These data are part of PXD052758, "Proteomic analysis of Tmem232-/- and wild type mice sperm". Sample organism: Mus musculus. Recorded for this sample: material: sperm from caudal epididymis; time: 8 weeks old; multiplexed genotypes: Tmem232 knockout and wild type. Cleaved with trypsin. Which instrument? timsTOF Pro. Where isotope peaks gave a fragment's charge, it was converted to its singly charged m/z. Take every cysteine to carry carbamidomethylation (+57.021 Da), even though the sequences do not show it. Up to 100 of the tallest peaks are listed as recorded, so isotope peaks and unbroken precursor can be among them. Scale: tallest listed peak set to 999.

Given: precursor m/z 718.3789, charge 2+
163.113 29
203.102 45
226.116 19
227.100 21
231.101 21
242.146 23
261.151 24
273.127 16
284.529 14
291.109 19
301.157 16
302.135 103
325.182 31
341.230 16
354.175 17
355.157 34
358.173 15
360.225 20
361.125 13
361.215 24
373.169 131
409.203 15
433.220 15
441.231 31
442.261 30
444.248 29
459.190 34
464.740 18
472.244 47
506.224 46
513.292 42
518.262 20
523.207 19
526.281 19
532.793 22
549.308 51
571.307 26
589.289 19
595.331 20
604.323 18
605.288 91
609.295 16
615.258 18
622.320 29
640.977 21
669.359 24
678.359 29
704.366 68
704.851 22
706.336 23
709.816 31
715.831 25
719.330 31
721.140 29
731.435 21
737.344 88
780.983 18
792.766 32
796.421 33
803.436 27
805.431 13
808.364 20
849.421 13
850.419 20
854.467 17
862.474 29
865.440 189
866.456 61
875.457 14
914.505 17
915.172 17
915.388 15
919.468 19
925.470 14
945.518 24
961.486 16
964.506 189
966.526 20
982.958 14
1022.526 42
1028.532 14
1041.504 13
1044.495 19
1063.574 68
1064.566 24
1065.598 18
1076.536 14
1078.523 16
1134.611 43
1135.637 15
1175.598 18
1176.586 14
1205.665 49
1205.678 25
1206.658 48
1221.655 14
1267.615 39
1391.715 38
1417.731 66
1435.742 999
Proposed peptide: TEAAVVKDFDVNK
Certainty: very strong, 99%
Monoisotopic mass: 1434.7355 Da; Error: +5.4 ppm; Cleavages seen: 10 of 12; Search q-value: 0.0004; Protein: Epididymal-specific lipocalin-5 (Lcn5, A2AJB7); Protein positions: 27-39; Cleavage: one end was not made by the enzyme
Annotated peaks: 203.102 a2, 231.101 b2, 261.151 y2, 302.135 b3, 355.157 b4-H2O, 360.225 y3, 373.169 b4, 433.220 y7^2+, 472.244 b5, 506.224 KDFD internal, 571.307 b6, 605.288 y5-NH3, 622.320 y5, 737.344 y6, 796.421 b8-H2O, 865.440 y7, 961.486 b9, 964.506 y8, 1063.574 y9, 1076.536 b10, 1134.611 y10, 1175.598 b11, 1205.665 y11, 1206.658 y11 M+1, 1435.742 prec